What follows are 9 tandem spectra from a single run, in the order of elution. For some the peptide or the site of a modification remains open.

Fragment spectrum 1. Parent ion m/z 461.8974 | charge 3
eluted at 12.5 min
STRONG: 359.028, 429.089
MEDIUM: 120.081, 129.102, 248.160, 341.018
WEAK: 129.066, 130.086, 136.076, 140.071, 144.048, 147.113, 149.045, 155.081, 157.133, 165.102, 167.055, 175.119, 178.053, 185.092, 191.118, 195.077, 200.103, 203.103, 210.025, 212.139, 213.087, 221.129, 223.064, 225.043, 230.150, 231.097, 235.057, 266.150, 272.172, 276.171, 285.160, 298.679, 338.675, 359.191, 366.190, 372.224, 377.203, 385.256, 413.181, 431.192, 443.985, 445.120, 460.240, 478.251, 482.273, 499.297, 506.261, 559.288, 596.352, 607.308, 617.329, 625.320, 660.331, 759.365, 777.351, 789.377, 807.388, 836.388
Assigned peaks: imm(F) (120.08), y1-H2O (129.10), y2 (248.16), y4 (478.25), y1 (147.11), y7 (807.39), y5 (625.32), y3-H2O (359.19), y1-NH3 (130.09), b2 (276.17), y2-H2O (230.15), y5-H2O (607.31), y7-H2O (789.38), b5-H2O (559.29), b4 (506.26), y3 (377.20), Q[-17.0265]AFT internal (431.19), b7 (759.37), y4-H2O (460.24)
Suggested sequence: FKTEAQ[-17.0265]AFTETK (75%)

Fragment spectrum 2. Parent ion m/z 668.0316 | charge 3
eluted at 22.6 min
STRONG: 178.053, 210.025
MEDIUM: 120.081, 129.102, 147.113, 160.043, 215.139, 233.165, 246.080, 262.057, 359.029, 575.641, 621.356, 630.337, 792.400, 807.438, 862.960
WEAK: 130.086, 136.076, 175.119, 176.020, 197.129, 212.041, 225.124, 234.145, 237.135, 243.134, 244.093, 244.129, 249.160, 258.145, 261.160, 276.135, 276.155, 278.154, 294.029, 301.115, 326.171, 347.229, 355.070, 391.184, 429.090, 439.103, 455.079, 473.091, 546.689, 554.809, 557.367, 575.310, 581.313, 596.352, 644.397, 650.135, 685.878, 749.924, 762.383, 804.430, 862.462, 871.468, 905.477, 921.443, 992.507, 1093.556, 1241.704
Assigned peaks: imm(F) (120.08), y1-H2O (129.10), a2 (233.17), y16 3+ (630.34), y1 (147.11), y14 2+ (807.44), y11 2+ (621.36), y1-NH3 (130.09), y15 2+ (871.47), y13 2+ (749.92), y11 (1241.70), b2 (261.16), y12 2+ (685.88), y2 (278.15), y15-H2O 2+ (862.46), y7 (762.38), y15 3+ (581.31)
Suggested sequence: IFQN[+0.9840]KEPLIRPTASQMK (98%)
Monoisotopic mass: 2001.0717 Da
Order not shown by the fragments: P7-R10, P11-Q15

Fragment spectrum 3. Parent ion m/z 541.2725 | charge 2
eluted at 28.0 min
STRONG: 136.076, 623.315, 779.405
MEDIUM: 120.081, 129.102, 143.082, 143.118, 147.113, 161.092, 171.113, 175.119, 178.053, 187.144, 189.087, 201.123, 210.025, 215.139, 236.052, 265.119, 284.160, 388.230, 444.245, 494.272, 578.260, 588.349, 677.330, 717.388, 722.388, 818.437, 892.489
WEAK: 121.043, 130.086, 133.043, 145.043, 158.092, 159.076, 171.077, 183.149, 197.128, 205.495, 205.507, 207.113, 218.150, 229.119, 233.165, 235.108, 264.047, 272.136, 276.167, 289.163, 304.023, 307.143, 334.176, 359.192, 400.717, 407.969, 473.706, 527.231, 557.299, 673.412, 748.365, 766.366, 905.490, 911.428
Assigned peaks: imm(Y) (136.08), y1-H2O (129.10), a2 (143.12), y7 (677.33), y6 (578.26), b2 (171.11), y1 (147.11), y8 (748.37), y1-NH3 (130.09), b3 (334.18), y9 (911.43), y3 (307.14)
Suggested sequence: GIYAVGDVCGK (90%)
Monoisotopic mass: 1080.5274 Da
Order not shown by the fragments: G1-I2, G6-V8, C9-G10

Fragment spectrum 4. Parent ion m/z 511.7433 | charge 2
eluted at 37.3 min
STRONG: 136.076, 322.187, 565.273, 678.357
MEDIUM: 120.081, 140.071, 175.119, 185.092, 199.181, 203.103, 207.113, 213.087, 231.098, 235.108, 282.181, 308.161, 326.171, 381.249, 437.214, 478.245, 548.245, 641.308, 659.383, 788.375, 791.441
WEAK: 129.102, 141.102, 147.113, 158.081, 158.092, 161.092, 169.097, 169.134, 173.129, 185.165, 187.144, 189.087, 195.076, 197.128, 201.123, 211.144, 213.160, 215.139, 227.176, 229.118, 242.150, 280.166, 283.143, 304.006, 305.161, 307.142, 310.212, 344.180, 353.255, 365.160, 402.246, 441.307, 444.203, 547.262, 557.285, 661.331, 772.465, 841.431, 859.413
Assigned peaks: imm(Y) (136.08), y6 (788.38), a2 (207.11), y1 (175.12), imm(F) (120.08), y5 (641.31), b2 (235.11), y4 (478.25), y7 (859.41), y1-NH3 (158.09), y3 (365.16)
Suggested sequence: YAFYLSCR (95%)
Monoisotopic mass: 1021.4691 Da
Order not shown by the fragments: S6-C7

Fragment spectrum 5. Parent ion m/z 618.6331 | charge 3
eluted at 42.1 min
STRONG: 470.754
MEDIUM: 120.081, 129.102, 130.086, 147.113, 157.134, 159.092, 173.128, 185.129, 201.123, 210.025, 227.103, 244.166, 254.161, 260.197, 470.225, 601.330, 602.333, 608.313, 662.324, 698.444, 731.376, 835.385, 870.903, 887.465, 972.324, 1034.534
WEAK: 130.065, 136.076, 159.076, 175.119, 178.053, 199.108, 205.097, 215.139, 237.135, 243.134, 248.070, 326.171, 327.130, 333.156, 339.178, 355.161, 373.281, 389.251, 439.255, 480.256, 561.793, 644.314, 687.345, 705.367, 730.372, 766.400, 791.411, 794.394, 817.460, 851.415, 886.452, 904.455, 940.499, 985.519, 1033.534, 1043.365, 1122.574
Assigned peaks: y1-H2O (129.10), y1 (147.11), a2 (157.13), a3 (244.17), y6 (698.44), imm(W) (159.09), b2 (185.13), y14 2+ (835.39), y1-NH3 (130.09), y15 2+ (870.90), y2 (260.20), y9 (985.52), y10 (1122.57), y3 (373.28), PVE internal (326.17), PVEL internal (439.26), y10 2+ (561.79)
Suggested sequence: IASC[+57.0215]WNHDGDPVELLK (99%)
Monoisotopic mass: 1852.8778 Da
Termini: one end was not made by the enzyme
Order not shown by the fragments: S3-N6, D8-D10, P11-E13

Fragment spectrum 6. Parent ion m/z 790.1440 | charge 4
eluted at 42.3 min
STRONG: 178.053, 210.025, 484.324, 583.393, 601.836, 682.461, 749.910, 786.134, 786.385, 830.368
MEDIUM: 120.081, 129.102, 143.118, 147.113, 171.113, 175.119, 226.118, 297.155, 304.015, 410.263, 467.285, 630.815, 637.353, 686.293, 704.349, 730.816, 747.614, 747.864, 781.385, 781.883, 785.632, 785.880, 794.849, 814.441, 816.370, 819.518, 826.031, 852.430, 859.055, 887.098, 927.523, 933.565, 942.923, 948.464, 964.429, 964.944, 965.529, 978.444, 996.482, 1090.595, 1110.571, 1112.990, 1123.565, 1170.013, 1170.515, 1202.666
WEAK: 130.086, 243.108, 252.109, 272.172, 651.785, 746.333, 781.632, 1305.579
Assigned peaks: y5 (583.39), y4 (484.32), y6 (682.46), y11 2+ (601.84), precursor-NH3 4+ iso1 (786.13), precursor-NH3 4+ iso2 (786.39), y14 2+ (749.91), y1 (175.12), y11 (1202.67), precursor-NH3 4+ (785.88), y8 2+ (467.29), b2 (171.11), a2 (143.12), y30 4+ iso1 (747.86), b4-H2O (297.16), PQ internal (226.12), y7 2+ (410.26), y30 3+ (996.48), y26 3+ (887.10), y30 4+ (747.61), y28 3+ (948.46), y8 (933.57), y12 2+ (637.35), y7 (819.52), precursor-H2O 4+ (785.63), NH internal (252.11)
Suggested sequence: VASGPSPGEGISPQSAQAPQAPGDNHVVPVLR + a potassium ion in place of a proton (+37.956 Da) (site open) (40%)

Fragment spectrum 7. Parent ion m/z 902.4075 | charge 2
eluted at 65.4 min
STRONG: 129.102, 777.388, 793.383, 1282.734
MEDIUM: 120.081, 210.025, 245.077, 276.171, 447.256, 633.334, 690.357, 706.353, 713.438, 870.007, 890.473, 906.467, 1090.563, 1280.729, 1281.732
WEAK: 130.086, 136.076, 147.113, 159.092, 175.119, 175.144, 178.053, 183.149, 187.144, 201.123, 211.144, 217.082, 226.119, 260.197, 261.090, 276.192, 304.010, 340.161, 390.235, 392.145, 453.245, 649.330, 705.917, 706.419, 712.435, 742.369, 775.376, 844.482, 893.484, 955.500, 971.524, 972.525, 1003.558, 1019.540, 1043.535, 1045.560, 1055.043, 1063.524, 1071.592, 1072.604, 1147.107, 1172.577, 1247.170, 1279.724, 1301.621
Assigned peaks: imm(F) (120.08), y10 (1172.58), y11 (1301.62), y6 (742.37), y9 (1043.54), y1 (175.12), b2 (261.09)
Suggested sequence: MEGNAEESTLFCFAVR (85%)
Monoisotopic mass: 1802.7968 Da
Order not shown by the fragments: M1-E2, G3-A5, S8-L10, F11-V15

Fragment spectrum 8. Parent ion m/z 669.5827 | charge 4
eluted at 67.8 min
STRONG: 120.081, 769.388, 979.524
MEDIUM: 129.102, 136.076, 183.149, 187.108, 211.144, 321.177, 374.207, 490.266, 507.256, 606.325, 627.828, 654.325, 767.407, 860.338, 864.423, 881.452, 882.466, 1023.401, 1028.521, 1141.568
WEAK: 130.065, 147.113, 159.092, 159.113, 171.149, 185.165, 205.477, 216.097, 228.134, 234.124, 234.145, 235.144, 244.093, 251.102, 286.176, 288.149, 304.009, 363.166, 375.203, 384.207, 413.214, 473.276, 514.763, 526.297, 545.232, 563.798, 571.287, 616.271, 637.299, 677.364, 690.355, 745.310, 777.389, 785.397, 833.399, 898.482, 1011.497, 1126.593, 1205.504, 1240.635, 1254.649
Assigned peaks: y7-NH3 (881.45), imm(Y) (136.08), b7 (860.34), b8 (1023.40), y9 (1141.57), y1-H2O (129.10), y10 2+ (627.83), y10 (1254.65), SVV internal (286.18), y11 2+ (677.36), y7 (898.48), y9 2+ (571.29), y6 (785.40), b5 (616.27), y3 (413.21), b6 (745.31), b2 (288.15), b4 (545.23), y1 (147.11), y4 (526.30), b10-H2O (1205.50)
Suggested sequence: RMPC[+57.0215]AEDYLSVVLN[+0.9840]QLC[+57.0215]VLHEK (85%) or RMPC[+57.0215]AEDYLSVVLNQ[+0.9840]LC[+57.0215]VLHEK (10%)
Localization is not certain.
Monoisotopic mass: 2674.2917 Da
Order not shown by the fragments: R1-M2, P3-C4, L9-V11, N14-Q15, C17-V18, H20-E21

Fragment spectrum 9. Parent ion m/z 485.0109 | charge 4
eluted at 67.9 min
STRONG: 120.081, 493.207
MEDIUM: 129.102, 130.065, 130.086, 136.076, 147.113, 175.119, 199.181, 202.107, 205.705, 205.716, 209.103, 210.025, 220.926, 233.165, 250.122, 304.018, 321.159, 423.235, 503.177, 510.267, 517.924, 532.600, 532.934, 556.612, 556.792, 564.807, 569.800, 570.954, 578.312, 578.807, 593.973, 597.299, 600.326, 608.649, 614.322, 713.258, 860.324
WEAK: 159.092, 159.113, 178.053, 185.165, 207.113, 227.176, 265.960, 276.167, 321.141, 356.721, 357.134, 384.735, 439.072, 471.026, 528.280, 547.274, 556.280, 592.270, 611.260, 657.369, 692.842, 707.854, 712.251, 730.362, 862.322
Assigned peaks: imm(F) (120.08), y5 (597.30), a2 (199.18), y17 3+ (608.65), y1 (175.12), b12 2+ (614.32), b11-H2O 2+ (569.80), y3 (423.24), y16 3+ (570.95), y4 (510.27), b11 2+ (578.81), y15 3+ (547.27), b10 2+ (528.28), b2 (227.18), y2 (276.17), b6-H2O 2+ (321.14)
Suggested sequence: ILAHGELVLATAISSFTR with a calcium ion in place of two protons (+37.947 Da); the site is not settled (90%)

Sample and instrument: Material from Homo sapiens was analysed. Single-cell label-free proteomics compared human oocytes at the germinal vesicle (immature) stage with metaphase II oocytes matured in vitro or in vivo, to describe protein changes during maturation and heterogeneity of in vitro matured oocytes. Several oocytes were often taken from the same donor. Experimental condition: material: oocyte (single cell); time: germinal vesicle stage; treatment: none (immature). Digestion protease: trypsin. MS instrument: Q Exactive HF | fragmentation: HCD.